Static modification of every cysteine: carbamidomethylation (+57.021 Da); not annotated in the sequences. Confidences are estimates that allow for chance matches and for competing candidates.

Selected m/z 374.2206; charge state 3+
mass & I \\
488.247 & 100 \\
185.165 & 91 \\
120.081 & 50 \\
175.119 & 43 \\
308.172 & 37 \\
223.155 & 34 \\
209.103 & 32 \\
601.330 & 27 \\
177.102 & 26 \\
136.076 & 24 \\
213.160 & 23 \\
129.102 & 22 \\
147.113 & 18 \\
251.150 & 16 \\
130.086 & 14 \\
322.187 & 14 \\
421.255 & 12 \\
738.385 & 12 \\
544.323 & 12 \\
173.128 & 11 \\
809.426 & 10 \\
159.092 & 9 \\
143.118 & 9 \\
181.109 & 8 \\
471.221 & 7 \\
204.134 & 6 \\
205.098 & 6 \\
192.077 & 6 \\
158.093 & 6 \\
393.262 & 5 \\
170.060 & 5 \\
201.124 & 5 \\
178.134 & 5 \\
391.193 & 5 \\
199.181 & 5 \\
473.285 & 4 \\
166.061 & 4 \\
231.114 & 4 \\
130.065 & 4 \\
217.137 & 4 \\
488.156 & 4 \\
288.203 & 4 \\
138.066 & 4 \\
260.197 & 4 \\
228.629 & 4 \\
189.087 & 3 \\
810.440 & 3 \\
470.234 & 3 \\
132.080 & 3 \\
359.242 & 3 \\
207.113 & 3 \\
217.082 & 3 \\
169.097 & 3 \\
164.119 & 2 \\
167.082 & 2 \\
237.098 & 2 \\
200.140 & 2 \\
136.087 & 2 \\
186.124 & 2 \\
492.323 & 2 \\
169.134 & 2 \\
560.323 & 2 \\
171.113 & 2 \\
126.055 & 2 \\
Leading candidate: VLVAHIPSER
Match probability: 99%
PTMs: none
Calculated mass: 1119.6400 Da
Intensity explained: 62%
Backbone bonds with an ion: 7 of 9
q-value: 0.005
Source protein: Phosphoenolpyruvate carboxykinase [GTP], mitochondrial (PCK2, P21642)
Residues: 236-245
Protein's organism: Gallus gallus
Precursor neutral mass: 1119.640 Da
Order taken from the database: V1-L2, S8-E9
Fragment matches:
mz,ion
143.12,internal VA-CO
158.09,y1-NH3
171.11,internal VA
175.12,y1
181.11,internal AH-CO
185.17,a2
189.09,internal SE-CO
209.10,internal AH
213.16,b2
217.08,internal SE
223.16,internal HI-CO
251.15,internal HI
308.17,internal VAH
322.19,internal AHI
391.19,y3
421.26,internal LVAH
470.23,y4-H2O
471.22,y4-NH3
488.25,y4
601.33,y5
738.39,y6
809.43,y7

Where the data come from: Sample: Gallus gallus. The study asks how gut bacteria of laying hens use myo-inositol, using anaerobic enrichment cultures from ileal and caecal digesta of three hens grown in minimal medium without myo-inositol, with unlabelled myo-inositol or with 13C-labelled myo-inositol. Cultures were sampled over a 36 h time course for metaproteomics with protein stable-isotope probing and 13C-NMR metabolomics. Conditions of this sample: material: enrichment culture cell pellet from caecal digesta; treatment: 13C-labelled myo-inositol, 1 mM; dose: 1 mM; time: 8 hour incubation; medium: anaerobic minimal medium, 39 °C. Digestion was done with trypsin. Note that the data were acquired on Q Exactive HF with HCD fragmentation.